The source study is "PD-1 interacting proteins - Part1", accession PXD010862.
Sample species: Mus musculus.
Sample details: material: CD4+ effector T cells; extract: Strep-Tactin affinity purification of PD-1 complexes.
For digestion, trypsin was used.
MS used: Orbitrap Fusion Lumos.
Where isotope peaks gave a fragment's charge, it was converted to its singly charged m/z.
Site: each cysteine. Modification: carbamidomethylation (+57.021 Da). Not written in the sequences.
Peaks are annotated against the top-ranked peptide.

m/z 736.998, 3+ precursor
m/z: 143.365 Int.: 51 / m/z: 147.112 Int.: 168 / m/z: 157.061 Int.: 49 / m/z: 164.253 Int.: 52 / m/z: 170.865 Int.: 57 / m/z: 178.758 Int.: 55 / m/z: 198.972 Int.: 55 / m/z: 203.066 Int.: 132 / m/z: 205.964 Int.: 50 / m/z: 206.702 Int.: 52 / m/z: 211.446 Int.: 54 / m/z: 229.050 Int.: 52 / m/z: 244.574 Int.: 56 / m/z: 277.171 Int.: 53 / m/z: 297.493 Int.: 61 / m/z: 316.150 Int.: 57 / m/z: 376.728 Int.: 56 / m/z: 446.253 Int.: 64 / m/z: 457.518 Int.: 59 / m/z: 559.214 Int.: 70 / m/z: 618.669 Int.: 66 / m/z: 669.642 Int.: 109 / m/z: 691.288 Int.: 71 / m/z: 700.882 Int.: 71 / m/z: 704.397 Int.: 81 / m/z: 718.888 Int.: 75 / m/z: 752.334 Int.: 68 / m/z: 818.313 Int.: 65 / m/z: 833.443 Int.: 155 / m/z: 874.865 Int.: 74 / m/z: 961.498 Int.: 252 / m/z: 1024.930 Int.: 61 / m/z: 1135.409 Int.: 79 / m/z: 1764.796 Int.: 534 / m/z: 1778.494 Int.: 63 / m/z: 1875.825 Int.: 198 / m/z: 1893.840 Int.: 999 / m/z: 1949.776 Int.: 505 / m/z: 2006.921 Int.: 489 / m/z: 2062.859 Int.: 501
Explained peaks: 147.112 y1 | 704.397 y6 | 833.443 y7 | 961.498 y8 | 1764.796 y14 | 1893.840 y15 | 2006.921 y16 | 669.642 y16+++ | 203.066 b2 | 316.150 b3 | 1135.409 b9 | 1949.776 b16 | 2062.859 b17 | 1875.825 y15-H2O
Top hit: SDLEMQYETLQEELMALK plus a potassium ion in place of a proton (+37.956 Da), site not determined
Confidence: very likely
Protein: Keratin, type I cytoskeletal 9 (KRT9, P35527)
Organism: Homo sapiens
Measured neutral mass: 2207.972 Da